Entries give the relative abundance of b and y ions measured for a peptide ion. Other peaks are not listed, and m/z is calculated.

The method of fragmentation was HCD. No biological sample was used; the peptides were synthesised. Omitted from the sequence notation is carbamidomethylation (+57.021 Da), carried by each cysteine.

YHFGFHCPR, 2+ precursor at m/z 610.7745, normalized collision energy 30
(175.119,11) <y(1)>
(272.172,5) <y(2)>
(301.130,70) <b(2)>
(432.202,4) <y(3)>
(448.198,18) <b(3)>
(460.713,10) <y(7)^2>
(529.243,42) <y(8)^2>
(569.261,5) <y(4)>
(652.288,3) <b(5)>
(716.330,4) <y(5)>
(773.351,40) <y(6)>
(920.420,100) <y(7)>

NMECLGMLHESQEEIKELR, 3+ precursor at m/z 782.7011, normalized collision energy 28
(175.119,9) <y(1)>
(246.091,37) <b(2)>
(288.203,8) <y(2)>
(375.133,20) <b(3)>
(417.246,7) <y(3)>
(535.164,13) <b(4)>
(545.341,10) <y(4)>
(630.825,4) <y(10)^2>
(658.425,4) <y(5)>
(699.355,29) <y(11)^2>
(755.897,24) <y(12)^2>
(821.417,9) <y(13)^2>
(849.928,72) <y(14)^2>
(906.470,54) <y(15)^2>
(916.510,8) <y(7)>
(986.485,73) <y(16)^2>
(1044.568,3) <y(8)>
(1051.006,100) <y(17)^2>
(1131.600,13) <y(9)>
(1260.643,9) <y(10)>
(1397.702,4) <y(11)>

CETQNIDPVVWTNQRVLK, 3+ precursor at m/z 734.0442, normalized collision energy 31
(147.113,18) <y(1)>
(260.197,9) <y(2)>
(290.081,72) <b(2)>
(391.128,42) <b(3)>
(519.187,6) <b(4)>
(522.801,19) <y(8)^2>
(572.335,11) <y(9)^2>
(633.230,11) <b(5)>
(643.425,5) <y(5)>
(670.396,100) <y(11)^2>
(727.909,39) <y(12)^2>
(746.314,5) <b(6)>
(757.468,21) <y(6)>
(784.451,19) <y(13)^2>
(841.473,51) <y(14)^2>
(858.516,49) <y(7)>
(861.341,18) <b(7)>
(905.502,14) <y(15)^2>
(956.026,43) <y(16)^2>
(1044.595,82) <y(8)>
(1143.663,40) <y(9)>
(1339.784,36) <y(11)>
(1454.811,14) <y(12)>